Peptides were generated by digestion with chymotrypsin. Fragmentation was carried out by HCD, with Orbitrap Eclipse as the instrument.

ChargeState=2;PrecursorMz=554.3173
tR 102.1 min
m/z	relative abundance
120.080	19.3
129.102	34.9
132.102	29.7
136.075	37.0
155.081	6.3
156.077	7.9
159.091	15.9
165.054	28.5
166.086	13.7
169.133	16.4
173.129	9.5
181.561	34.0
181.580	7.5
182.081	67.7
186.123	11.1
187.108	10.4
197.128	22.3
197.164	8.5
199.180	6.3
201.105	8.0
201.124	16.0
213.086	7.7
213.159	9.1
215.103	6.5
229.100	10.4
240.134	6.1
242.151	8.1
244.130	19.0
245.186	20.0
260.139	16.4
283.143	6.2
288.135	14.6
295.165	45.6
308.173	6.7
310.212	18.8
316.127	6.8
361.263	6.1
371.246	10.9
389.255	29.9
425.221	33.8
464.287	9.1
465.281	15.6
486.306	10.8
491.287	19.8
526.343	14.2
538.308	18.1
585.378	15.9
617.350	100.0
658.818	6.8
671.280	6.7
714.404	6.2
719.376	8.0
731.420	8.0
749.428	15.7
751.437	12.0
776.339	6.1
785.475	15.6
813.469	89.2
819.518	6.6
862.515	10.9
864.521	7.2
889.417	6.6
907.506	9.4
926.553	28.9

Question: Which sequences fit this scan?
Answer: KFIPMPVLY 0.99

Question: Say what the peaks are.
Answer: 120.08 = immonium F | 136.08 = immonium Y | 169.13 = int(PV-CO) | 182.08 = y1 | 197.13 = int(PV) | 201.11 = int(PM-CO) | 213.16 = int(VL) | 229.10 = int(PM) | 295.17 = y2 | 310.21 = int(PVL) | 361.26 = a3 | 371.25 = b3-H2O | 389.26 = b3 | 425.22 = int(PMPV) | 486.31 = b4 | 491.29 = y4 | 538.31 = int(PMPVL) | 617.35 = b5 | 714.40 = b6 | 719.38 = y6 | 785.48 = a7 | 813.47 = b7 | 926.55 = b8